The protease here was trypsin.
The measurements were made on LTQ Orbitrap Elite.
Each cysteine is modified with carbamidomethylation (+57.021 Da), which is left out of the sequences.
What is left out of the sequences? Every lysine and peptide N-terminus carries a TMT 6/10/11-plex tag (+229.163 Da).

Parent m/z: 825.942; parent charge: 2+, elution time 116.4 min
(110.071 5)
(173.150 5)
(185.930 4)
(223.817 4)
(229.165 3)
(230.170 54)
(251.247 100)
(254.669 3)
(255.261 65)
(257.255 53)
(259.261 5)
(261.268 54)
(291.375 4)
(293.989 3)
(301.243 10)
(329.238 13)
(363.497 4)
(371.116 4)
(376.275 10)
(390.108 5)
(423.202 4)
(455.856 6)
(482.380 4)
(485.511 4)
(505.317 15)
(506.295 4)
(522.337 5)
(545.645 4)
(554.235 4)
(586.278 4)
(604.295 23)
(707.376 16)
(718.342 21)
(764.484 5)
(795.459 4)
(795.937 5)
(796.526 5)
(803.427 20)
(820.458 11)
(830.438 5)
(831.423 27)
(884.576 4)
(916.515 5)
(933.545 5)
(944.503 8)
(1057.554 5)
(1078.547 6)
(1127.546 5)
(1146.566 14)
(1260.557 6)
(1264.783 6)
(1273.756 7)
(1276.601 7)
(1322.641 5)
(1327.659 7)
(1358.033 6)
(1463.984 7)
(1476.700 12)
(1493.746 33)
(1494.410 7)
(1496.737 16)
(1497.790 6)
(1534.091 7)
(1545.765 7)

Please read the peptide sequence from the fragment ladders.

With m/z 825.942 and charge 2+, the precursor has a neutral mass of 1649.869 Da.

Start at 19.018 (water plus a proton) and follow the y series from the C-terminus:
y1 376.275: +357.257 = K(+229.16)
y2 505.317: +129.042 = E
y4 707.376: +202.059 = a mass that would fit A + M, or D + S
y5 820.458: +113.082 = L/I
y6 933.545: +113.087 = L/I
y(n) 1322.641: +389.096 = a gap (residues unknown)
Delta mass, final y ion to intact peptide (MH+): 328.24 = V with the terminal +229.16

b ions, from the N-terminus, starting at a proton (1.007):
b1 329.238: +328.231 = V with the terminal +229.16
b3 604.295: +275.057 = a mass that would fit C(+57.02) + D
b4 718.342: +114.047 = N
b5 831.423: +113.081 = L/I
b6 944.503: +113.080 = L/I
b8 1146.566: +202.063 = a mass that would fit A + M, or D + S
From: last b ion; to: whole peptide (MH+ - H2O); difference: 486.30 = a mass that would fit E + K(+229.16)

Sequence with mass gaps: V<gap 275.057>NLL<gap 202.063>EK. Each L may be isoleucine.

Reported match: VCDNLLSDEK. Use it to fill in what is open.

Gap 275.057 -> C[+57.0215]D (275.058)
Gap 202.063 -> SD (202.059)
Its calculated mass is 1649.870 Da, and the precursor gives 1649.869.

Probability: 0.99
Fragment ions: y1 = 376.28 | y2 = 505.32 | y4 = 707.38 | y5 = 820.46 | y6 = 933.55 | y9 = 1322.64 | b1 = 329.24 | b3 = 604.30 | b4 = 718.34 | b5 = 831.42 | b6 = 944.50 | b8 = 1146.57 | y5-NH3 = 803.43 | y6-NH3 = 916.52 | a1 = 301.24 | internal CDN = 390.11 | cleaved tag = 230.17